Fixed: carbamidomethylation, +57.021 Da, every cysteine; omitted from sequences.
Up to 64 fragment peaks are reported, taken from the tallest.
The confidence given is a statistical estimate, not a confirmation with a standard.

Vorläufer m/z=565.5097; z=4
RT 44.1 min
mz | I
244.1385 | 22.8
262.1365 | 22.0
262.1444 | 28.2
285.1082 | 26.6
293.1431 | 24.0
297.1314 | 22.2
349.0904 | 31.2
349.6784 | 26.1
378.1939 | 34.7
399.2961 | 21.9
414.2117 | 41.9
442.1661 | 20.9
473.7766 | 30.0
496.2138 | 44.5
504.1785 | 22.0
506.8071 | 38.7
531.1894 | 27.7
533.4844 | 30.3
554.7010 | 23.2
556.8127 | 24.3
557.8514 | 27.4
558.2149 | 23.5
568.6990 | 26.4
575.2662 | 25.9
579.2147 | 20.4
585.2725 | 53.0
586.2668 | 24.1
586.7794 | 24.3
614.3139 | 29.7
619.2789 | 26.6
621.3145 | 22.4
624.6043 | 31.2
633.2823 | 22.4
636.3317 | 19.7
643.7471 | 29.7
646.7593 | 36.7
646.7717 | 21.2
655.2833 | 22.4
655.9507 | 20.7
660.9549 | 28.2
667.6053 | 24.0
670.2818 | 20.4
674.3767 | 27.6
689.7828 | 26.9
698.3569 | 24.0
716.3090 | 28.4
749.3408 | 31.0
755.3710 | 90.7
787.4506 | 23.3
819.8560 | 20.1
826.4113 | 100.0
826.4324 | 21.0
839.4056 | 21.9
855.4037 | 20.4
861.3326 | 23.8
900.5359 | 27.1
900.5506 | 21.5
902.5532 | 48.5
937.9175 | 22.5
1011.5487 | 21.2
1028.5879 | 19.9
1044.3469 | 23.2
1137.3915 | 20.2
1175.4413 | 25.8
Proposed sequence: IFQMDEHMGCAIAGLHADSR
ID confidence: about even
Observed mass: 2258.010 Da
Fragment matches: 244.1385 [y2-H2O], 293.1431 [y5++], 349.6784 [y6++], 378.1939 [y7++], 504.1785 [int QMDE], 585.2725 [y5], 698.3569 [y6], 755.3710 [y7], 826.4113 [y8]

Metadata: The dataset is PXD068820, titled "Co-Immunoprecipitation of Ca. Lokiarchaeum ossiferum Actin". Organism of origin: Candidatus Lokiarchaeum ossiferum. Sample conditions: material: formaldehyde-crosslinked cell lysate; treatment: anti-Lokiactin antibody pull-down; extract: immunoprecipitation, on-bead digest. Protein cleavage by trypsin. Run on timsTOF HT.